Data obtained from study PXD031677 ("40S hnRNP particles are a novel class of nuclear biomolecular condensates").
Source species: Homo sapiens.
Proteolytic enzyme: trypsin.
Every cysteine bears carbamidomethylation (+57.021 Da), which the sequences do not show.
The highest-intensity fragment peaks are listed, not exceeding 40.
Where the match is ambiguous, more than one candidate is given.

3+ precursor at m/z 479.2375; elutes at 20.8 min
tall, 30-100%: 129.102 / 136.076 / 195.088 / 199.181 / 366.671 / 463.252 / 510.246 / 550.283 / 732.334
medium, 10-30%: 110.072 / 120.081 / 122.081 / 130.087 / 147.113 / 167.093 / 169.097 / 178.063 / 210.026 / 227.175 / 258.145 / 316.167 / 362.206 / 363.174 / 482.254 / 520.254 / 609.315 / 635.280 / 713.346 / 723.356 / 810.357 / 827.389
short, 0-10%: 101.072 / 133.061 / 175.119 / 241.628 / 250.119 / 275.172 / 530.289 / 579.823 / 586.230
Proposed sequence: GHPAFVNYSTSQK
Confidence in the match: near certain, 99%
Chemical formula: C64H94N18O20 | Mass error: +1.0 ppm | Bond coverage: 10 of 12 | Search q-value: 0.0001 | Organism: Homo sapiens | Measured neutral mass: 1434.691 Da
Peak identities:
147.11: y1
275.17: y2
362.21: y3
463.25: y4
550.28: y5
713.35: y6
827.39: y7
195.09: b2
363.17: b4
510.25: b5
609.32: b6
723.36: b7
129.10: y1-H2O
130.09: y1-NH3
258.15: y2-NH3
810.36: y7-NH3
167.09: a2
482.25: a5
169.10: internal PA
316.17: internal PAF
101.07: immonium Q
110.07: immonium H
120.08: immonium F
136.08: immonium Y